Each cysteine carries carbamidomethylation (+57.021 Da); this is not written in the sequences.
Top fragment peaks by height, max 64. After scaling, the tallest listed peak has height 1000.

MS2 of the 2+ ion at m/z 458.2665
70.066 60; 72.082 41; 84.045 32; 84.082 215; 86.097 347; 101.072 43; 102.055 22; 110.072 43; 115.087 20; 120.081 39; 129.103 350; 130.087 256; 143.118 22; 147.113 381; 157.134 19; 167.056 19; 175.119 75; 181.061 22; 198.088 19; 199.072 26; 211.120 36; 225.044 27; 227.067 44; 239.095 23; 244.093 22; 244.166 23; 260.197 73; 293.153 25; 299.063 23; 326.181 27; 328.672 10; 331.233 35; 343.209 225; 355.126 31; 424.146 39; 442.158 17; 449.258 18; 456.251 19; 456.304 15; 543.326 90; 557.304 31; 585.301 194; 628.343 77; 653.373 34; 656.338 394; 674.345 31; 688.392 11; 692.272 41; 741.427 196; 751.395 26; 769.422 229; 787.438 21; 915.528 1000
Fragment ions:
m/z 147.11: y1
m/z 260.20: y2
m/z 331.23: y3
m/z 688.39: y6
m/z 585.30: b5
m/z 293.15: b5++
m/z 656.34: b6
m/z 328.67: b6++
m/z 769.42: b7
m/z 129.10: y1-H2O
m/z 130.09: y1-NH3
m/z 211.12: b2-NH3
m/z 557.30: a5
m/z 628.34: a6
m/z 741.43: a7
m/z 449.26: parent-H2O++
m/z 915.53: parent
m/z 72.08: immonium V
m/z 84.05: immonium E-H2O
m/z 84.08: immonium K-NH3
m/z 86.10: immonium L/I
m/z 102.06: immonium E
Call: ARVEEALK [99%]
Modified residues: none; Molecular formula: C39H70N12O13; Monoisotopic mass: 914.5185 Da; Error: -0.1 ppm; Share of listed intensity explained: 77%; Backbone bonds with an ion: 4 of 7; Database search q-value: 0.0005; From protein: Fructose-bisphosphate aldolase (SMACR_08213, A0A8S8ZDL3); Precursor neutral mass: 914.518 Da; Order not fixed by the main ion series: A1-R2, V3-E5

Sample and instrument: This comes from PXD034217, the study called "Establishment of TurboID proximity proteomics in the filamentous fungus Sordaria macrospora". Organism: Sordaria macrospora. Experimental condition: material: mycelium; medium: Sordaria Westergaard's medium with 50 nM biotin and 40 mg/L arginine; time: 4 days growth; treatment: biotin boost 10 µM, 30 min; extract: biotin affinity purification (Strep-Tactin). Protease for the digest: trypsin. The spectra were recorded on Q Exactive HF. These are deconvoluted peaks, so an ion of higher charge, the precursor included, can appear at its 1+ m/z.